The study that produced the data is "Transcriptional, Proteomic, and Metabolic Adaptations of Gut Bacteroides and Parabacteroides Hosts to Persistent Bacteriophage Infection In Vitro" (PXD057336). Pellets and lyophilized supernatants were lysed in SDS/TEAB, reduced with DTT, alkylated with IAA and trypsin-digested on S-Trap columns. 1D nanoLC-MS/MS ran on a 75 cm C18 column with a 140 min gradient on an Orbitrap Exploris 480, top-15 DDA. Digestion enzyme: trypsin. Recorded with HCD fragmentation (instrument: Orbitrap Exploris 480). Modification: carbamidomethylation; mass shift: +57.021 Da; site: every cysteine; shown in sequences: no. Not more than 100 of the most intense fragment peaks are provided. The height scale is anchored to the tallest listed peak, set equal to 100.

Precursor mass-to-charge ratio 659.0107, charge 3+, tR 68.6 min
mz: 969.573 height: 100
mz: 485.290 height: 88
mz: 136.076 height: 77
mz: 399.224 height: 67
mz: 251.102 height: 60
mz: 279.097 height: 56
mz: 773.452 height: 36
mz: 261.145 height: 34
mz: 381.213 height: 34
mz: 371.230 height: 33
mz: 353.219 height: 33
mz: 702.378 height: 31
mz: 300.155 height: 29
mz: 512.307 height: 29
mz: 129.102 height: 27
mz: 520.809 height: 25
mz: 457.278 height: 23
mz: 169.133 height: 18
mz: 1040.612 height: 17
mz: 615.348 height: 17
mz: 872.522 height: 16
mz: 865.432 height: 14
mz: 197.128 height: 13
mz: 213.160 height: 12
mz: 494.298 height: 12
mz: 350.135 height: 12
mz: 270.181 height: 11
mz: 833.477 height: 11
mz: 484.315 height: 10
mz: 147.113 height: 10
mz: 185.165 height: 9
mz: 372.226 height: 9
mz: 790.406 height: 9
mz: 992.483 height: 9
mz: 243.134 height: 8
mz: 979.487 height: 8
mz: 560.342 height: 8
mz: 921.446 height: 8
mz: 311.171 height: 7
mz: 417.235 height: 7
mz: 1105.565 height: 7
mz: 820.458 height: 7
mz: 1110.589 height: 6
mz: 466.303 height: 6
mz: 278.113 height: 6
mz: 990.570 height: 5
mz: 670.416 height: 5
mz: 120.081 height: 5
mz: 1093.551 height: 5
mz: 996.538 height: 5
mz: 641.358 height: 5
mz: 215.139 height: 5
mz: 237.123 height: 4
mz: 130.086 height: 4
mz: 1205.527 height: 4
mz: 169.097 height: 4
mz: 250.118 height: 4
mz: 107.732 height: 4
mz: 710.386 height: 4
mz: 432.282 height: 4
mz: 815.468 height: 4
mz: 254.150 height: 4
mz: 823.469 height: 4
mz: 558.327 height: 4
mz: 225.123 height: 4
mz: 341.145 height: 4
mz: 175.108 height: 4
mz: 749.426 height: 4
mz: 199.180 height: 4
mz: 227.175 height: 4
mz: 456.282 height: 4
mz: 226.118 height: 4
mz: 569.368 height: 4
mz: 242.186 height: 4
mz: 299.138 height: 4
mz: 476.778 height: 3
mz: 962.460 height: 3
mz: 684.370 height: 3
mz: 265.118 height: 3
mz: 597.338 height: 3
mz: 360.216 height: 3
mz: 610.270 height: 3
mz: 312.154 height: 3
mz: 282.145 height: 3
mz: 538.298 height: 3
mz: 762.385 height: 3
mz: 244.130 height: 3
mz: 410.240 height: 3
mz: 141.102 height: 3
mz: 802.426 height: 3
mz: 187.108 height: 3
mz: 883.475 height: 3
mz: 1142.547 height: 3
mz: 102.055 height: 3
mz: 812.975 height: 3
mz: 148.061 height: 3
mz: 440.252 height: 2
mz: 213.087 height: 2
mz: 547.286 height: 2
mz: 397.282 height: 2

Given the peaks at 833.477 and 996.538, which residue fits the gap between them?
Subtraction gives 163.061, which matches the residue mass of tyrosine (Y) (163.063).

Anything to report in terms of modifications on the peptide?
No, nothing to report.

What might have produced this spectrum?
LKDVLTYYNYSGTPVNK
Certainty: almost certain, 99%

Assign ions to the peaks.
129.102 y1-H2O; 130.086 y1-NH3; 136.076 Y immonium; 147.113 y1; 242.186 b2; 244.130 y2-NH3; 311.171 internal PVN; 440.252 y4-NH3; 456.282 b4; 457.278 y4; 547.286 b9-NH3^2+; 558.327 y5; 569.368 b5; 597.338 y6-H2O; 615.348 y6; 670.416 b6; 684.370 y7-H2O; 702.378 y7; 815.468 b7-H2O; 833.477 b7; 865.432 y8; 962.460 y9-NH3; 979.487 y9; 996.538 b8; 1093.551 b9-NH3; 1110.589 b9; 1142.547 y10

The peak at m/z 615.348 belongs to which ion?
That peak, m/z 615.348, is y6: the last 6 residues (GTPVNK), charge 1+.

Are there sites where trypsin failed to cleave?
Cleavage was missed after K2, for a total of 1.

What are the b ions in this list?
b2, b4, b5, b6, b7, b8 and b9.